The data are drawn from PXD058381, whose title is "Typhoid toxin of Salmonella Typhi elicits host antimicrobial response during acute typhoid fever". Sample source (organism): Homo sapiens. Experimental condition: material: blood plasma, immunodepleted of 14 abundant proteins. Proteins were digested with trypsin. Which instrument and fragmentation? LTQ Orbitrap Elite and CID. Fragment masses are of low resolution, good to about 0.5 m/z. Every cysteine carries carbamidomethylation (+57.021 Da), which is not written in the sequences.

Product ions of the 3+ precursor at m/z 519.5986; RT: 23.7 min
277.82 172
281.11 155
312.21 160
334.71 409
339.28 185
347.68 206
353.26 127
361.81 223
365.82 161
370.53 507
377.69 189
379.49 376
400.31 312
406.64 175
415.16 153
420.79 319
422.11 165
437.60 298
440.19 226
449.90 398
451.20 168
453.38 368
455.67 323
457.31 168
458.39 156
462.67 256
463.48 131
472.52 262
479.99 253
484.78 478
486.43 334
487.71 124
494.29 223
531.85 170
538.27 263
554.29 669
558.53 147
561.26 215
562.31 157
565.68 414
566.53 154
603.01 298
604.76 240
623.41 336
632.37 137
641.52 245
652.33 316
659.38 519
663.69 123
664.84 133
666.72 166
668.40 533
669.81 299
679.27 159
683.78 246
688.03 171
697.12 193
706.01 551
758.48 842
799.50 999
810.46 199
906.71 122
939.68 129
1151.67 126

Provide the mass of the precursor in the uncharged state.
1555.774 Da, found by subtracting 1.00728 from the m/z and multiplying the difference by 3.

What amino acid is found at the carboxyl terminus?
Lysine (K)

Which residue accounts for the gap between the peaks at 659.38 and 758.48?
The distance between the peaks is 99.10, which fits the residue mass of valine (V), 99.07.

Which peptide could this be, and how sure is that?
KLQSTTVMNPYM(ox)K
ID confidence: 0.85
Also possible: KLQSTTVM(ox)NPYMK, probability 0.10
The site of the modification is ambiguous.

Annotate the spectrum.
799.50 = y6, 758.48 = b7, 554.29 = y4, 706.01 = b12^2, 668.40 = y5, 659.38 = b6, 334.71 = y5^2, 449.90 = y7^2, 623.41 = b11-H2O^2, 400.31 = y6^2, 697.12 = b12-H2O^2, 277.82 = y4^2, 457.31 = y3 or b4, 558.53 = b5, 632.37 = b11^2, 353.26 = b3-NH3

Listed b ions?
b5, b6, b7, b11 and b12.

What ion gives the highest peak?
The annotation at m/z 799.50 is y6, which stands for the last 6 residues (MNPYMK), charge 1+.

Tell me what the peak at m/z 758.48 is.
m/z 758.48 is labelled b7, which refers to the first 7 residues (KLQSTTV), charge 1+.